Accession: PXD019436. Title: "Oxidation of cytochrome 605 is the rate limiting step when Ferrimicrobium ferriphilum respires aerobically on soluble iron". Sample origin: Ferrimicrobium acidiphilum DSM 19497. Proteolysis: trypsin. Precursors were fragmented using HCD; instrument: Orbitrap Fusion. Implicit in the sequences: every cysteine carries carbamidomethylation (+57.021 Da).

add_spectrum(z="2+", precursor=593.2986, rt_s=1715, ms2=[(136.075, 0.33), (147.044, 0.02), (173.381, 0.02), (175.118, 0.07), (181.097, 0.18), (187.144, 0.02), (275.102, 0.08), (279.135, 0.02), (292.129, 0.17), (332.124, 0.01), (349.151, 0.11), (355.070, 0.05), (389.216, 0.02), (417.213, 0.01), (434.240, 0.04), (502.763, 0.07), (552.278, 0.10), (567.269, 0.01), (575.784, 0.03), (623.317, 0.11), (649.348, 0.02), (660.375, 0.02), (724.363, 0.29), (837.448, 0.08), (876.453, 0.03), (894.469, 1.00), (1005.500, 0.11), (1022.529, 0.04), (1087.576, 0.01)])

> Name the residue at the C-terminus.
R, that is, arginine.

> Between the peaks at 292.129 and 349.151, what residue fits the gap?
With a residue mass of 57.021, glycine (G) matches the gap of 57.022.

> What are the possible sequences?
YQGLTAYVDR
Estimated confidence: confident

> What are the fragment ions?
y1 at 175.12; y3 at 389.22; y4 at 552.28; y5 at 623.32; y6 at 724.36; y7 at 837.45; y8 at 894.47; y9 at 1022.53; b2 at 292.13; b3 at 349.15; y8-H2O at 876.45; y9-NH3 at 1005.50; y9-H2O²⁺ at 502.76; b2-NH3 at 275.10; b3-NH3 at 332.12; Y immonium at 136.08

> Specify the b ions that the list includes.
b2 and b3.